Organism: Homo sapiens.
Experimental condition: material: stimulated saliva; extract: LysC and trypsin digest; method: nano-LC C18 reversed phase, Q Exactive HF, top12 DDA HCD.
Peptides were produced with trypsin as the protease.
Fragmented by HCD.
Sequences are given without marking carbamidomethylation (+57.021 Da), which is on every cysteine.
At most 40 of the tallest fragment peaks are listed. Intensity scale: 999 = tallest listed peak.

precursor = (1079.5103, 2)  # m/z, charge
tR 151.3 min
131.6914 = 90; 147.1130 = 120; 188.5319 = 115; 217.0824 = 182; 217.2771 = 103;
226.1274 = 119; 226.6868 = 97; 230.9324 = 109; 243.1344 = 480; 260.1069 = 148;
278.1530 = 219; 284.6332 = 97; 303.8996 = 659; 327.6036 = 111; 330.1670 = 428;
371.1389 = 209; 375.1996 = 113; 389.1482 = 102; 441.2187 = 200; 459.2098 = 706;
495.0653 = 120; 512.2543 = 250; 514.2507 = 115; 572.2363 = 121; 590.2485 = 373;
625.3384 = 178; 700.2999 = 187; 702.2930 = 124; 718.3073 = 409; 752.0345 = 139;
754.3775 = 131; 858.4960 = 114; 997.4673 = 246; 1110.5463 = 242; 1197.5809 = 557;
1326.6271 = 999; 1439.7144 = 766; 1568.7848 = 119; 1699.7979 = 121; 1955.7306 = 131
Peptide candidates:
1) TDLEMQIESLNEELAYMK isolated at M+1, probability 90%
Molecular formula: C92H149N21O34S2; Intensity explained: 74%; Neutral mass: 2157.006 Da (M+1 peak); Order not fixed by the main ion series: T1-D2, N11-E12
What each peak is: 147.1130 (y1), 217.0824 (b2), 243.1344 (int LE), 260.1069 (int MQ), 278.1530 (y2), 330.1670 (b3), 371.1389 (int EMQ-H2O), 389.1482 (int EMQ), 441.2187 (y3), 459.2098 (b4), 512.2543 (y4), 572.2363 (b5-H2O), 590.2485 (b5), 625.3384 (y5), 700.2999 (b6-H2O), 718.3073 (b6), 754.3775 (y6), 997.4673 (y8), 1110.5463 (y9), 1197.5809 (y10), 1326.6271 (y11), 1439.7144 (y12)